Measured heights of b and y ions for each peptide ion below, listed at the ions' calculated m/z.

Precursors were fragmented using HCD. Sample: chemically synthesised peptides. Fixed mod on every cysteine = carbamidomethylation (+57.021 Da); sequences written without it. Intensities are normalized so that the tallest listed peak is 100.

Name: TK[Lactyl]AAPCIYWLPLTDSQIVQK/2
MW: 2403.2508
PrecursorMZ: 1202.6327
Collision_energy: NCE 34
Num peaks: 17
147.113 4 y1
275.171 9 y2
302.171 52 b2
373.208 88 b3
374.240 9 y3
444.245 23 b4
487.324 8 y4
615.382 4 y5
702.414 21 y6
814.413 4 b7
817.441 7 y7
918.489 10 y8
1031.573 3 y9
1128.626 100 y10
1241.710 23 y11
1427.789 9 y12
1590.853 11 y13

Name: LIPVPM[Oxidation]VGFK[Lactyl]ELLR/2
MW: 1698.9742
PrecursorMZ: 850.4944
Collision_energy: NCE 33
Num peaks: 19
175.119 17 y1
227.175 15 b2
288.203 4 y2
324.228 7 b3
401.287 5 y3
517.306 1 y8^2
530.330 5 y4
590.823 3 y9^2
639.350 100 y10^2
688.884 2 y11^2
730.446 8 y5
737.410 1 y12^2
877.514 8 y6
934.536 48 y7
1033.604 48 y8
1180.639 9 y9
1277.692 40 y10
1376.761 2 y11
1473.813 11 y12

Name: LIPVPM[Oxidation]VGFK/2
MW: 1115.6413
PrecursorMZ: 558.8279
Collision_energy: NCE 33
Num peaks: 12
147.113 15 y1
227.175 8 b2
324.228 1 b3
347.683 14 y6^2
351.203 2 y3
423.297 2 b4
445.744 8 y8^2
450.271 6 y4
597.307 2 y5
694.359 100 y6
793.428 3 y7
890.480 21 y8

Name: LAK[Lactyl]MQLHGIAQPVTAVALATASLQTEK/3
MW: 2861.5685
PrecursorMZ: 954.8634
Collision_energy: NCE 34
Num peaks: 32
147.113 11 y1
185.128 6 b2
276.155 2 y2
377.203 20 y3
385.245 14 b3
476.258 5 b8^2
505.262 18 y4
532.800 5 b9^2
568.318 8 b10^2
618.346 13 y5
632.348 22 b11^2
680.874 7 b12^2
705.378 29 y6
730.408 5 b13^2
776.415 28 y7
780.932 5 b14^2
816.451 5 b15^2
865.985 3 b16^2
877.463 44 y8
894.487 8 b7
948.500 49 y9
951.508 17 b8
1061.584 35 y10
1064.592 26 b9
1132.621 38 y11
1135.629 36 b10
1231.689 11 y12
1263.688 100 b11
1302.726 9 y13
1403.774 14 y14
1459.809 8 b13
1599.895 4 y16

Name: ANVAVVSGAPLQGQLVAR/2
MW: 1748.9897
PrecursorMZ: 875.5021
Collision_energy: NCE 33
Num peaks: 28
175.119 11 y1
186.087 34 b2
246.156 7 y2
285.156 61 b3
345.224 4 y3
356.193 49 b4
455.261 28 b5
458.309 3 y4
491.296 4 y9^2
554.330 5 b6
555.325 1 y11^2
586.367 1 y5
641.362 2 b7
643.389 10 y6
698.383 1 b8
769.420 3 b9
771.447 6 y7
884.531 3 y8
979.557 1 b11
981.584 100 y9
1052.621 16 y10
1109.643 55 y11
1196.675 99 y12
1292.696 1 b14
1295.743 77 y13
1394.811 22 y14
1465.849 10 y15
1564.917 1 y16

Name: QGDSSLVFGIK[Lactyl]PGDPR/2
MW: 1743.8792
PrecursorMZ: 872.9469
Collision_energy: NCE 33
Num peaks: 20
175.119 9 y1
186.087 1 b2
272.172 100 y2
301.114 3 b3
388.146 1 b4
475.178 1 b5
541.273 11 y5
588.262 2 b6
687.331 1 b7
741.389 6 y6
854.473 2 y7
891.421 1 b9
911.495 10 y8
1004.505 1 b10
1058.563 14 y9
1157.631 8 y10
1204.621 1 b11
1270.715 2 y11
1357.747 1 y12
1616.828 1 y15